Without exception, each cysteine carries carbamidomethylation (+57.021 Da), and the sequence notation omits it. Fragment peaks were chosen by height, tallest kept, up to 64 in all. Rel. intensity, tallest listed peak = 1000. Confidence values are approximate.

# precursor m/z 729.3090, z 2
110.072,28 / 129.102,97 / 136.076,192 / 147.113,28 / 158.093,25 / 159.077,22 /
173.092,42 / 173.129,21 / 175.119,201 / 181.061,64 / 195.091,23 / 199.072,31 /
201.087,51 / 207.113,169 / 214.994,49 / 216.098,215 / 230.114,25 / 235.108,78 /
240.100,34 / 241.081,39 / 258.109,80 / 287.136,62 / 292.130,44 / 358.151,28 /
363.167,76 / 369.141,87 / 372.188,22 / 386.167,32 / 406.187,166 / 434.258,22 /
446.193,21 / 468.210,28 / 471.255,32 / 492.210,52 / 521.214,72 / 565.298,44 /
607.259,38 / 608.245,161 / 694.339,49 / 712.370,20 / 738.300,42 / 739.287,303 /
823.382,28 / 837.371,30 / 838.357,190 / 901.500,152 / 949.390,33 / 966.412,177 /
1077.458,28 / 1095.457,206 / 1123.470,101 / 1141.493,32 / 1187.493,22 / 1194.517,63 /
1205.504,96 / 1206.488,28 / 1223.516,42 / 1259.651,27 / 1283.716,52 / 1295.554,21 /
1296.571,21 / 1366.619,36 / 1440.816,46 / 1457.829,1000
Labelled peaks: 739.287 y6, 1095.457 y9, 175.119 y1, 136.076 imm Y, 838.357 y7, 966.412 y8, 207.113 a2, 406.187 y3, 608.245 y5, 1205.504 y10-H2O, 258.109 int QE, 235.108 b2, 363.167 b3, 521.214 y4, 492.210 b4, 292.130 int YQ, 1223.516 y10, 240.100 int QE-H2O, 949.390 y8-NH3, 386.167 int QEQ, 1206.488 y10-NH3, 230.114 int QE-CO, 158.093 y1-NH3
Top candidate: AYQEQVMSN(+0.98)CAR
Posterior probability: 99%
Elemental formula: C58H92N18O22S2
Cleavages seen: 9 of 11
Protein: Serine hydroxymethyltransferase (LOC100843106, I1GNI8)
Residues: 350-361
Organism: Brachypodium distachyon
Precursor neutral mass: 1456.603 Da

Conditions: The sample under study is from Brachypodium distachyon. The sample: material: leaf; health: healthy; extract: co-immunoprecipitation eluate, in-gel trypsin digest. The digestion used trypsin. The experiment used Q Exactive HF as its mass spectrometer. The peak lists were processed by MaxQuant, which moves fragments of known charge to their 1+ m/z.